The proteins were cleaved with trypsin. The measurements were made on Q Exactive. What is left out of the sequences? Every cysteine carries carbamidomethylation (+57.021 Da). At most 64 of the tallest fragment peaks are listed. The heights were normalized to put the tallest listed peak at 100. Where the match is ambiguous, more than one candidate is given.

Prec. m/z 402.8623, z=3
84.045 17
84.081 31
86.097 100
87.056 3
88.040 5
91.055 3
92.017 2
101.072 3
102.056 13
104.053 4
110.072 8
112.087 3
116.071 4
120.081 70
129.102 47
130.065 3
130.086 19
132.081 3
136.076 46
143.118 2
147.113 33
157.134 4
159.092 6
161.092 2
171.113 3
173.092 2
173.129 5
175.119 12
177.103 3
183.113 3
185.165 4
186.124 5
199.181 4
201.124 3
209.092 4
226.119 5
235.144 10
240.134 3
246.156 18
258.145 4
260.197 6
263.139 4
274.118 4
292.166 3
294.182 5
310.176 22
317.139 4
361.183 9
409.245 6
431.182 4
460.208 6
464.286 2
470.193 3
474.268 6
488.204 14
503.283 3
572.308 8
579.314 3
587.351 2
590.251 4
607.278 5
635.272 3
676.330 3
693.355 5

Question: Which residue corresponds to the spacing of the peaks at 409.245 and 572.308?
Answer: Spacing 163.063 -> tyrosine (Y), residue mass 163.063.

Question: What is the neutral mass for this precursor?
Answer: 1205.565 Da, where the mass equals 3 times (m/z − 1.00728).

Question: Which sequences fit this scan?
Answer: RCNGFYVYK
P(correct): 99%

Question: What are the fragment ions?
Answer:
147.11 → y(1)
310.18 → y(2)
409.25 → y(3)
572.31 → y(4)
317.14 → b(2)
431.18 → b(3)
488.20 → b(4)
635.27 → b(5)
129.10 → y(1)-H2O
130.09 → y(1)-NH3
292.17 → y(2)-H2O
470.19 → b(4)-H2O
460.21 → a(4)
607.28 → a(5)
84.08 → immonium K-NH3
87.06 → immonium N
112.09 → immonium R-NH3
120.08 → immonium F
136.08 → immonium Y